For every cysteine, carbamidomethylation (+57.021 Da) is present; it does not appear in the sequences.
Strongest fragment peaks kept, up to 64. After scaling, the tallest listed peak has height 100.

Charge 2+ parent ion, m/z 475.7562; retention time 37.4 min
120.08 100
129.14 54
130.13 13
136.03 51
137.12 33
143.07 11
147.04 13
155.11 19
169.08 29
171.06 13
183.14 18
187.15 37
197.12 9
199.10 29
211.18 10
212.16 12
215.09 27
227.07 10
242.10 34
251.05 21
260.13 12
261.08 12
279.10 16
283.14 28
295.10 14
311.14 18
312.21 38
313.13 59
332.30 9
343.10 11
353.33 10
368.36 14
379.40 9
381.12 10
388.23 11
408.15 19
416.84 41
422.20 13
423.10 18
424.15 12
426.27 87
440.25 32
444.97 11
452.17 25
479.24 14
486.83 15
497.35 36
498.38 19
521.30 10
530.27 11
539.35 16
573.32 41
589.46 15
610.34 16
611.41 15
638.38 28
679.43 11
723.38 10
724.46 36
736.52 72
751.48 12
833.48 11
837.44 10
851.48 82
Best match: VDYFIASK(+8.01) (high)
Modifications: a heavy SILAC label on K8
Molecular formula: C39[13C]6H67N7[15N]2O13
Theoretical neutral mass: 949.5000 Da
Error: -2.3 ppm
Bond coverage: 7 of 7
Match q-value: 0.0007
Source protein: Translocation protein SEC62 (SEC62, Q99442)
Residues: 44-51
Taxon: Homo sapiens
Measured neutral mass: 949.498 Da
What each peak is: imm. F at 120.08 | imm. Y at 136.03 | y1 at 155.11 | a2 at 187.15 | b2-H2O at 197.12 | b2 at 215.09 | y2 at 242.10 | y3 at 313.13 | y4 at 426.27 | y5 at 573.32 | a5 at 610.34 | b5 at 638.38 | y6 at 736.52 | y7 at 851.48

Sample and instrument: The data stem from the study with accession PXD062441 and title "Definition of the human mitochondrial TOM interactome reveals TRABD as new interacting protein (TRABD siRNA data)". Sample organism: Homo sapiens. Experimental condition: strain: HEK293 Flp-In T-REx; material: whole cell lysate; medium: SILAC DMEM high glucose with 10% dialyzed FBS; time: 72 h after siRNA transfection; silac mix: TRABD siRNA versus non-targeting siRNA. The proteins underwent trypsin digestion. Fragmentation was carried out by HCD, with Orbitrap Ascend as the instrument. Low-resolution MS/MS; allow 0.5 m/z on fragment masses.